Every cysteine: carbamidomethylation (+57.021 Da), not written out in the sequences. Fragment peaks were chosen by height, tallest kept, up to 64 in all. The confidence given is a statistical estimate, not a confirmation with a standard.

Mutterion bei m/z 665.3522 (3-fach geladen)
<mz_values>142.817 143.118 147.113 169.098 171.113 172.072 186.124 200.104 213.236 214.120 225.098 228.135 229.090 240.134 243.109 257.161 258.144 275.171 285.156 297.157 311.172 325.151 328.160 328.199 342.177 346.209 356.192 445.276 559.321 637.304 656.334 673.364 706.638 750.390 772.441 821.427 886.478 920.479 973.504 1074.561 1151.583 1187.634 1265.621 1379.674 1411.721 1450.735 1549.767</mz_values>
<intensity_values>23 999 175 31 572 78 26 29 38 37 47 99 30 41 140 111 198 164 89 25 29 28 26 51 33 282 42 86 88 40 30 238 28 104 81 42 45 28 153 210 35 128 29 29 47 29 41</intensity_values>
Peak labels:
ion	m/z
y1	147.11
y2	275.17
y3	346.21
y4	445.28
y5	559.32
y6	673.36
y7	772.44
y8	886.48
y9	973.50
y10	1074.56
y11	1187.63
y13	1411.72
b2	171.11
b3	228.14
b4	342.18
b15	1549.77
y2-H2O	257.16
y2-NH3	258.14
y3-H2O	328.20
y6-NH3	656.33
b4-NH3	325.15
a2	143.12
internal GN	172.07
internal NV-CO	186.12
internal AQ	200.10
internal NV	214.12
internal SH	225.10
internal AGN	243.11
internal GNL	285.16
internal NVN	328.16
internal NLQ	356.19
Sequences that fit:
1) VAGNLQSHLTSNVNNVAQK	99%
Molecular formula: C83H140N28O29; Calculated monoisotopic mass: 1993.0341 Da; Precursor mass error: +0.3 ppm; Share of listed intensity explained: 88%; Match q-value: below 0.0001; Neutral mass: 1993.035 Da; Order taken from the database: V1-A2, L5-Q6, S7-H8

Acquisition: The sample was prepared from Microbacterium sp. Sample conditions: strain: HG3. Proteolytic enzyme: trypsin. These spectra were measured on Q Exactive HF.